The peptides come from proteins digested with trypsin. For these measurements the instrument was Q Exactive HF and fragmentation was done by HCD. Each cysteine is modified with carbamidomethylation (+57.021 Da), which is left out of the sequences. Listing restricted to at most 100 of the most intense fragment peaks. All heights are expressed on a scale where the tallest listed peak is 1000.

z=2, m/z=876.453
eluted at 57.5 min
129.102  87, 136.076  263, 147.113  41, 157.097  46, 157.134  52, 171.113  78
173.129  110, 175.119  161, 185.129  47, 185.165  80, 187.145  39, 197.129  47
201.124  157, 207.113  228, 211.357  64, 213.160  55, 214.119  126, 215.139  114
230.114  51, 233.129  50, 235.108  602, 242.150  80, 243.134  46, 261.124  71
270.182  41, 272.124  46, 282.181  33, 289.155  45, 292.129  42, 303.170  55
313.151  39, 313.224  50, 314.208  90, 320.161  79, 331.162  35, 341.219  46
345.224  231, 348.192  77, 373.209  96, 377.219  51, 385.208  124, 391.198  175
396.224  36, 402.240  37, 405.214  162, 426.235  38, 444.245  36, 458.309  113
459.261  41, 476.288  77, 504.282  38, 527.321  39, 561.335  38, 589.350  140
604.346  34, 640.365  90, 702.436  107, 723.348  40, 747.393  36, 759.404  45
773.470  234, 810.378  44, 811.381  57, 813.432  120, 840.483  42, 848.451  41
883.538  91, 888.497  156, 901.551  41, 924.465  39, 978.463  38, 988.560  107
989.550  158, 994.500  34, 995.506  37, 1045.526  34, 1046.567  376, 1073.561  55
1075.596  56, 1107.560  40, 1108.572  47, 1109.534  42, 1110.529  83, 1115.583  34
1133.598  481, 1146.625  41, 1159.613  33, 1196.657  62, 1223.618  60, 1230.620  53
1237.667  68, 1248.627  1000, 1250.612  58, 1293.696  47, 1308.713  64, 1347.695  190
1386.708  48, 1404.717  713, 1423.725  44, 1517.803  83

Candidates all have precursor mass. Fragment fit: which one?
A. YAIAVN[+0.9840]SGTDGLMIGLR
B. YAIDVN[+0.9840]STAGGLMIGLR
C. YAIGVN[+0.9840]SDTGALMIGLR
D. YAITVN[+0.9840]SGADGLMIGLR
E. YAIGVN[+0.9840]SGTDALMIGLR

E - YAIGVN[+0.9840]SGTDALMIGLR.

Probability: 99%
Fragment matches: {"129.102": "internal-GV-28", "136.076": "immonium Y", "157.097": "internal-GV", "157.134": "internal-AI-28", "171.113": "internal-IG", "175.119": "y1", "185.129": "internal-AI", "207.113": "a2", "235.108": "b2", "242.150": "internal-AIG", "270.182": "internal-IGV", "272.124": "internal-GVN[+0.9840]", "341.219": "internal-AIGV", "345.224": "y3", "348.192": "b3", "377.219": "a4", "385.208": "internal-IGVN[+0.9840]", "405.214": "b4", "458.309": "y4", "476.288": "a5", "504.282": "b5", "589.350": "y5", "702.436": "y6", "759.404": "y15^2", "773.470": "y7", "888.497": "y8", "989.550": "y9", "1046.567": "y10", "1115.583": "y11-18", "1133.598": "y11", "1230.620": "y12-18", "1248.627": "y12", "1347.695": "y13", "1386.708": "y14-18", "1404.717": "y14", "1517.803": "y15"}